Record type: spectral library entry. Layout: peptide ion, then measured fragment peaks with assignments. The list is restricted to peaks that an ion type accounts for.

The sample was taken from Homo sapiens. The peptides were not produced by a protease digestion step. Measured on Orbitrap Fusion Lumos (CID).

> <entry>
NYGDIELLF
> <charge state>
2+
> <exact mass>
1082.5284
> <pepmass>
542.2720
ProductMz, Rel. Int., ion
166.09, 14.2, y1+
279.17, 13.2, y2+
392.25, 10.3, y3+
450.16, 3.4, b4+
521.29, 14.8, y4+
563.24, 17.2, b5+
634.38, 3.1, y5+
692.29, 18.1, b6+
805.37, 25.7, b7+
901.42, 9.8, b8-NH3+
918.46, 100.0, b8+
Confidence in the match: 99%